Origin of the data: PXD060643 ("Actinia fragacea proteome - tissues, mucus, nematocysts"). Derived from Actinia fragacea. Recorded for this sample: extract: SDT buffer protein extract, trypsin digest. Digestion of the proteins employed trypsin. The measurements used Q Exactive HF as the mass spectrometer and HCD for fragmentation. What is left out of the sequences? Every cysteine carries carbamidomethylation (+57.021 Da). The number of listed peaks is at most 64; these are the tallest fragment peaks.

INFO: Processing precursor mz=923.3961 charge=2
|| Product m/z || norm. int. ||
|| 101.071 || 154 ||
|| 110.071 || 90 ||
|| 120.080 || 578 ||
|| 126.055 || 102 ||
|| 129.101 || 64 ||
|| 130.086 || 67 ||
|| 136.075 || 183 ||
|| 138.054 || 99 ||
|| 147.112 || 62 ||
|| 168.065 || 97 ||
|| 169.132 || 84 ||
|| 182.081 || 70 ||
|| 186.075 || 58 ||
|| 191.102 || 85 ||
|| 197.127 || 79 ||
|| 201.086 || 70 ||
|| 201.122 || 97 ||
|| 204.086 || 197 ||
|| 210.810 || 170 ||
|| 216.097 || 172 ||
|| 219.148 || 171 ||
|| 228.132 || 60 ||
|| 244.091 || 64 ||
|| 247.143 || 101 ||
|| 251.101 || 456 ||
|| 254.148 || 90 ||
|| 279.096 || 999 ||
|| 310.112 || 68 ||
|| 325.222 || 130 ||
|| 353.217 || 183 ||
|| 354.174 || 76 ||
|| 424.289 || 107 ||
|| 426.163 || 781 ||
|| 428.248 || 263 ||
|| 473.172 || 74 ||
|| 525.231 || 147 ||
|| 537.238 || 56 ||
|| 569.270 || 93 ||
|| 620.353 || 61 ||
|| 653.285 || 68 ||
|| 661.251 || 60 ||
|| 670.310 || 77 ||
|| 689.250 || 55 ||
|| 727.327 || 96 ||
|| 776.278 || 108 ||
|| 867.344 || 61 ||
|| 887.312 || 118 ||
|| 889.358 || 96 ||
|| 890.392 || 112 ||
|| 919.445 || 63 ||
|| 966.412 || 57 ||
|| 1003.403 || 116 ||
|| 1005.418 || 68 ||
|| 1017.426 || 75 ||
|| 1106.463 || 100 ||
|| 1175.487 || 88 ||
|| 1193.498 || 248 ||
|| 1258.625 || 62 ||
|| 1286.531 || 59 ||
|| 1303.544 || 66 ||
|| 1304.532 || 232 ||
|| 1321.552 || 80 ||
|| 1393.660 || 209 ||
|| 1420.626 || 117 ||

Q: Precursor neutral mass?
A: 1844.778 Da, calculated as (m/z − 1.00728) × 2.

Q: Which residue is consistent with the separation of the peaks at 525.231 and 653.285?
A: That is a gap of 128.054, so it matches glutamine (Q) (residue mass 128.059).

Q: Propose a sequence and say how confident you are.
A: DYFVQSTDYGHDLNTA
Certainty: high

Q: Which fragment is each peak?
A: 101.071 = Q immonium, 110.071 = H immonium, 120.080 = F immonium, 136.075 = Y immonium, 191.102 = y2+, 216.097 = QS internal, 219.148 = FV-CO internal, 228.132 = VQ internal, 247.143 = FV internal, 251.101 = a2+, 279.096 = b2+, 310.112 = GHD internal, 426.163 = b3+, 473.172 = DYGH internal, 525.231 = b4+, 653.285 = b5+, 670.310 = y6+, 727.327 = y7+, 890.392 = y8+, 1005.418 = y9+, 1106.463 = y10+, 1175.487 = y11-H2O+, 1193.498 = y11+, 1303.544 = y12-H2O+, 1304.532 = y12-NH3+, 1321.552 = y12+, 1420.626 = y13+